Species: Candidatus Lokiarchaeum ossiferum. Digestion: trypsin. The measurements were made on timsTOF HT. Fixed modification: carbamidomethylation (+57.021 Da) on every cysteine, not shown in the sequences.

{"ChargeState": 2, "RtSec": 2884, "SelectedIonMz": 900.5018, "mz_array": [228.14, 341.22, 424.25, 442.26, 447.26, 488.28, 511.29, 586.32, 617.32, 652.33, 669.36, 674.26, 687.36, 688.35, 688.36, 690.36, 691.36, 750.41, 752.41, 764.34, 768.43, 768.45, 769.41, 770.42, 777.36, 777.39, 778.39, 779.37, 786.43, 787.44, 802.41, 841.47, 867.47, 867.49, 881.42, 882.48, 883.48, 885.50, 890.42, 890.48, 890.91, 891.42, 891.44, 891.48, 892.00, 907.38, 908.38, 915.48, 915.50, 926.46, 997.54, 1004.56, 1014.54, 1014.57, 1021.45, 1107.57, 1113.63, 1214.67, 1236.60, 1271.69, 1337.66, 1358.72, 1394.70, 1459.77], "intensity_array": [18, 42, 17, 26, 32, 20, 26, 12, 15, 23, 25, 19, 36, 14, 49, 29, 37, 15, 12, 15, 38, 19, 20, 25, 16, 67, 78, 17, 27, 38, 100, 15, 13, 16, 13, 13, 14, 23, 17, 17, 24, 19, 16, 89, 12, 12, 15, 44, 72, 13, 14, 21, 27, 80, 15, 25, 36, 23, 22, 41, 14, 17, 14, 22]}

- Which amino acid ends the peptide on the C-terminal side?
  K, that is, lysine.

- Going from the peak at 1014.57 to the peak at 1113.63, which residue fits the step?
  The step is 99.06; valine (V) has residue mass 99.07 and matches it.

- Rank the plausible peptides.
  LNLTSGTVVINAENLGGK - confident

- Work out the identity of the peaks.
  m/z 228.14: b2+
m/z 341.22: b3+
m/z 424.25: b4-H2O+
m/z 442.26: b4+
m/z 488.28: y5+
m/z 511.29: b5-H2O+
m/z 586.32: b6+
m/z 617.32: y6+
m/z 669.36: b7-H2O+
m/z 687.36: b7+
m/z 688.36: y7+
m/z 768.43: b8-H2O+
m/z 769.41: b8-NH3+
m/z 786.43: b8+
m/z 802.41: y8+
m/z 867.49: b9-H2O+
m/z 885.50: b9+
m/z 891.48: parent-H2O++
m/z 915.50: y9+
m/z 997.54: y10-NH3+
m/z 1014.57: y10+
m/z 1113.63: y11+
m/z 1214.67: y12+
m/z 1271.69: y13+
m/z 1358.72: y14+
m/z 1459.77: y15+

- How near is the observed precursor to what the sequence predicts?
  The calculated m/z comes out at 900.4967, for an error of +5.6 ppm.